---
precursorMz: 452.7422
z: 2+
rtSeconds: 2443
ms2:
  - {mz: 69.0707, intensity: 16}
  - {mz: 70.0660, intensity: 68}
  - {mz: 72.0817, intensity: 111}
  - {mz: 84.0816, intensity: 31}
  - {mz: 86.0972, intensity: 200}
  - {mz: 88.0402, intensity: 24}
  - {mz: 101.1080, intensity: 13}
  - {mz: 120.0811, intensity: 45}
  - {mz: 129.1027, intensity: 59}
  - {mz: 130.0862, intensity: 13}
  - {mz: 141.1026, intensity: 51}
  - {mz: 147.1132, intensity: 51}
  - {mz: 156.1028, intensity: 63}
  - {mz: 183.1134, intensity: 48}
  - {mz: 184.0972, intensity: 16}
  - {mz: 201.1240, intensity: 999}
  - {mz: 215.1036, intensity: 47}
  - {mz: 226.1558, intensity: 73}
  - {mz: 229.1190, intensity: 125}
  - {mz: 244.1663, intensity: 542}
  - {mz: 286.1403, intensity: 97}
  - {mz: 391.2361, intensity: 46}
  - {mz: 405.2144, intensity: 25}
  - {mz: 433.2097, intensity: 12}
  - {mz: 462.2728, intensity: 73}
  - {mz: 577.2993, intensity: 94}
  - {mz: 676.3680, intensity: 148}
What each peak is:
147.1132 y1
244.1663 y2
391.2361 y3
462.2728 y4
577.2993 y5
676.3680 y6
229.1190 b2
129.1027 y1-H2O
130.0862 y1-NH3
226.1558 y2-H2O
88.0402 a1
201.1240 a2
215.1036 internal-VD
286.1403 internal-VDA
433.2097 internal-VDAF
70.0660 Imm-P
72.0817 Imm-V
84.0816 Imm-K-NH3
86.0972 Imm-L/I
101.1080 Imm-K
120.0811 Imm-F
Sequences that fit:
  DIVDAFPK | confident, 99%
Modifications: none; Monoisotopic mass: 903.4702 Da; Share of listed intensity explained: 93%; Cleavages seen: 6 of 7; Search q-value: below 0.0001; Protein: Glutamine amidotransferase domain-containing protein (FUG_LOCUS89264, A0A2H3HSQ6); Position in protein: 158-165

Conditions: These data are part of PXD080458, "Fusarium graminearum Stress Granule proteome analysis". Sample organism: Fusarium graminearum. Sample conditions: extract: stress granule-enriched fraction. The enzyme used for digestion was trypsin. Source instrument: Q Exactive.